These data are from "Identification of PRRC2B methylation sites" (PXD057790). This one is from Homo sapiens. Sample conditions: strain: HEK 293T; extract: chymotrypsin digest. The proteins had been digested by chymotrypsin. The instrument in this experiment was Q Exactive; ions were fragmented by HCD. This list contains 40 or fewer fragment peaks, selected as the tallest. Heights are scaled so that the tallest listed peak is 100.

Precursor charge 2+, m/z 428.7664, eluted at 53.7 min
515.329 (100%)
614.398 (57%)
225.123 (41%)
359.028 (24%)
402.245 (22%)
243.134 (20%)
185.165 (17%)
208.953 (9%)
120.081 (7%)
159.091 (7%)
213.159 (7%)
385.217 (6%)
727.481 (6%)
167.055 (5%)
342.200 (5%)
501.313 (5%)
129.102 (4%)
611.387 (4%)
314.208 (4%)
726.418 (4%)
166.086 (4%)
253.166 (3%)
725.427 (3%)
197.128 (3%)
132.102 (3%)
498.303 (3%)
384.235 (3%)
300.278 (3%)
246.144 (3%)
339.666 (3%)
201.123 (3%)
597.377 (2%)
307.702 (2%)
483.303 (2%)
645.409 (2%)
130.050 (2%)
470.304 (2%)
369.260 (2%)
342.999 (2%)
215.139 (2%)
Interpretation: ELVIRNI (prob. 50%); [+42.0106]-SLVIRNL (prob. 20%); [+42.0106]-SLVLRNL (prob. 20%)
Precursor neutral mass: 855.518 Da
Interpreted peaks for the first candidate:
515.329 (100%) (y4)
614.398 (57%) (y5)
225.123 (41%) (b2-18)
359.028 (24%) (n/a)
402.245 (22%) (y3)
243.134 (20%) (b2)
185.165 (17%) (int LV-28)
208.953 (9%) (n/a)
120.081 (7%) (n/a)
159.091 (7%) (n/a)
213.159 (7%) (int LV)
385.217 (6%) (y3-17)
727.481 (6%) (y6)
167.055 (5%) (n/a)
342.200 (5%) (b3)
501.313 (5%) (n/a)
129.102 (4%) (n/a)
611.387 (4%) (b5)
314.208 (4%) (a3)
726.418 (4%) (n/a)
166.086 (4%) (n/a)
253.166 (3%) (n/a)
725.427 (3%) (b6)
197.128 (3%) (n/a)
132.102 (3%) (y1)
498.303 (3%) (y4-17)
384.235 (3%) (y3-18)
300.278 (3%) (n/a)
246.144 (3%) (y2)
339.666 (3%) (n/a)
201.123 (3%) (n/a)
597.377 (2%) (n/a)
307.702 (2%) (y5^2)
483.303 (2%) (int VIRN)
645.409 (2%) (n/a)
130.050 (2%) (n/a)
470.304 (2%) (n/a)
369.260 (2%) (int VIR)
342.999 (2%) (n/a)
215.139 (2%) (a2)